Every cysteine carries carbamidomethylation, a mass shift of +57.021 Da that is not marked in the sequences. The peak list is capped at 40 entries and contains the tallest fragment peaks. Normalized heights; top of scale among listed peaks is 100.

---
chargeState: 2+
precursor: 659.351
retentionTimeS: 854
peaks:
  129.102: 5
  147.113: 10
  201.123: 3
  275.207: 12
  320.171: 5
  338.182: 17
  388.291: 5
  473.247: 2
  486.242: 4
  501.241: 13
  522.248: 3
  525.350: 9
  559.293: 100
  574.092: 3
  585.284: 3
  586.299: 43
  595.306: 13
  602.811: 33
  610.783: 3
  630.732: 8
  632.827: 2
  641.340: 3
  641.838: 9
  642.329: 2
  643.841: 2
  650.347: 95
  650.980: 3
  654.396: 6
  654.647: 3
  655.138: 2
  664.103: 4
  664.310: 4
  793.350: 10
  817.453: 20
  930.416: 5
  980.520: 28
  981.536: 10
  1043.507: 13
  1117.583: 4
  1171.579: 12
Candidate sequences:
1. ISHYYEHLKK (99%)
Modifications: none
Calculated monoisotopic mass: 1316.6877 Da
Backbone bonds with an ion: 9 of 9
Ion assignments: y1-H2O = 129.102; y1 = 147.113; b2 = 201.123; y2 = 275.207; b3-H2O = 320.171; b3 = 338.182; y3 = 388.291; b4 = 501.241; b8^2+ = 522.248; y4 = 525.350; y8^2+ = 559.293; b9^2+ = 586.299; y9^2+ = 602.811; precursor-H2O^2+ = 650.347; y5 = 654.396; b5 = 664.310; b6 = 793.350; y6 = 817.453; b7 = 930.416; y7 = 980.520; b8 = 1043.507; y8 = 1117.583; b9 = 1171.579

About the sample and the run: The sample: run type: standard. Peptides were fragmented with HCD. Sample: chemically synthesised peptides.